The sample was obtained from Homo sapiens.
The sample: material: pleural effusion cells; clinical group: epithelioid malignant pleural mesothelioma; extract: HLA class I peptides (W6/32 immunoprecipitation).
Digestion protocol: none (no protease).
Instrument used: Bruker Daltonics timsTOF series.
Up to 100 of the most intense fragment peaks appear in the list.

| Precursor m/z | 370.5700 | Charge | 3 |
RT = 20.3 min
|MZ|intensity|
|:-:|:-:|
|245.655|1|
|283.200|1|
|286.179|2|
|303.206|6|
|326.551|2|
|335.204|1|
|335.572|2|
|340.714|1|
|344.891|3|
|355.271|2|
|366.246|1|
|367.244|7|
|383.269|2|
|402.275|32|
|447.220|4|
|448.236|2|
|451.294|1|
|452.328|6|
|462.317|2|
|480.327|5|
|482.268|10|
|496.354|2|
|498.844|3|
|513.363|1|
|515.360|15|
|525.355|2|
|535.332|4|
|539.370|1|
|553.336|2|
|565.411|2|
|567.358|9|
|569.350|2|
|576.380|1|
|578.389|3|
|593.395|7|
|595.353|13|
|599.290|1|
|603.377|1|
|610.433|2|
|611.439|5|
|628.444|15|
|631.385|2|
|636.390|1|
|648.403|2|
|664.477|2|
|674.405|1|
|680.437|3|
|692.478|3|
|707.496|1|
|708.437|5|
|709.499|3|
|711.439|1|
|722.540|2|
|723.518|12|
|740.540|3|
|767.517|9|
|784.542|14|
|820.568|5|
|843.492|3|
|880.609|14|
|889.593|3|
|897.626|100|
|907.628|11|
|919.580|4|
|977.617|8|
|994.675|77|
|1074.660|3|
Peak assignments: 303.206 y2 +KR; 402.275 y3 +V; 515.360 y4 +L; 628.444 y5 +I; 784.542 y6 +R; 897.626 y7 +I; 994.675 y8 +P; 482.268 b4; 595.353 b5 +I; 708.437 b6 +L; 286.179 y2-NH3; 767.517 y6-NH3; 880.609 y7-NH3; 567.358 a5; 680.437 a6; 367.244 int PIR; 383.269 int IRI; 480.327 int PIRI; 496.354 int IRIL; 692.478 int PIRILV
Sequence: DPIRILVKR (90%)
Mods: none
Chemical formula: C50H92N16O12
Matched intensity: 72%
Backbone bonds with an ion: 7 of 8
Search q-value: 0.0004
Taxon: Homo sapiens